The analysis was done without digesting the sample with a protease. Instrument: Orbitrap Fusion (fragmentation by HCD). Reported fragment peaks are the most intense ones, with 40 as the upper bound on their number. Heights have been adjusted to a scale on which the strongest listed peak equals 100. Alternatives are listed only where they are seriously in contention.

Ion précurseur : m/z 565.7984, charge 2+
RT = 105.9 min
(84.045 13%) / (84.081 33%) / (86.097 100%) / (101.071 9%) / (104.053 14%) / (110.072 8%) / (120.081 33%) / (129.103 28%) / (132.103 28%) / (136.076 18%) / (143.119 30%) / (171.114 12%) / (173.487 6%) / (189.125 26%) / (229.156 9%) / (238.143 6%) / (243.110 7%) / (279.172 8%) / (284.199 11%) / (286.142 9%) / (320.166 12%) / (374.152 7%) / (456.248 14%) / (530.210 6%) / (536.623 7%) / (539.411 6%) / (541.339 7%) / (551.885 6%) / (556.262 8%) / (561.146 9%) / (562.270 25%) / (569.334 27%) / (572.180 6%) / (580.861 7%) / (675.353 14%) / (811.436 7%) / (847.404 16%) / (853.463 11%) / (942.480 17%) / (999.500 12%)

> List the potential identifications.
GLLGDIGGQMGL (prob. 0.99)

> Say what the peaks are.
{"84.05": "imm Q-17", "86.10": "imm L/I", "101.07": "imm Q", "104.05": "imm M", "132.10": "y1", "143.12": "a2", "171.11": "b2", "189.13": "y2", "243.11": "int. GGQ", "284.20": "b3", "286.14": "int. LGD", "320.17": "y3", "374.15": "int. GGQM", "456.25": "b5", "541.34": "a6", "562.27": "y6", "569.33": "b6", "675.35": "y7", "811.44": "b9", "847.40": "y9", "942.48": "b10", "999.50": "b11"}